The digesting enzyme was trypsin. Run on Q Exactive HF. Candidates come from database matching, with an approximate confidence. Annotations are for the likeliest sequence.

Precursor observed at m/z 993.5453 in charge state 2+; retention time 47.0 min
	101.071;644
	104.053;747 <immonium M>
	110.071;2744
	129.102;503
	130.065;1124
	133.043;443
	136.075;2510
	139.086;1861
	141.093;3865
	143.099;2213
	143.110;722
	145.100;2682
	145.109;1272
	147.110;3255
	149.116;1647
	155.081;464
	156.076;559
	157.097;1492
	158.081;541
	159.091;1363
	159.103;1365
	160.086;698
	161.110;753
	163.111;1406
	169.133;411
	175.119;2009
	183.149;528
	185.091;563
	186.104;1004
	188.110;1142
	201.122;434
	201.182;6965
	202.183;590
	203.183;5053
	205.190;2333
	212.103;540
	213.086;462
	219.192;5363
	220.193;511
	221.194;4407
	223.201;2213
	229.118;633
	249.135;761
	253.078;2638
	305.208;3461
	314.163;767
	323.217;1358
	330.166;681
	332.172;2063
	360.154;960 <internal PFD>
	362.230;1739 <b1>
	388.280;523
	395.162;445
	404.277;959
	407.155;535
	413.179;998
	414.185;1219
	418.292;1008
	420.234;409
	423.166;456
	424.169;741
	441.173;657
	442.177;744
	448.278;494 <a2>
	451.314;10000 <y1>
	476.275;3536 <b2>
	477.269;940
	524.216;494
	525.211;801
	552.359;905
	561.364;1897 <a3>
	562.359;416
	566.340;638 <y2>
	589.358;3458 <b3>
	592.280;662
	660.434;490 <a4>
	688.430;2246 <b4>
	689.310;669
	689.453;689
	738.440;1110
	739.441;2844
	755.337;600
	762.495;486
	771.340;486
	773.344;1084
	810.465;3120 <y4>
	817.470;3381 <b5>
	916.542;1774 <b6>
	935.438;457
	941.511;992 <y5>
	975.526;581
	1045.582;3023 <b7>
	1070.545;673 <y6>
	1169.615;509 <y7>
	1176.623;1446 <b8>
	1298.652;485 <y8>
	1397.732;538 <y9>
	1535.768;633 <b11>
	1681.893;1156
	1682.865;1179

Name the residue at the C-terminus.
That is lysine (K).

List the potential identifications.
(itraq8)-GNIVEVEMPFDK(itraq8)
Assignment confidence: 99%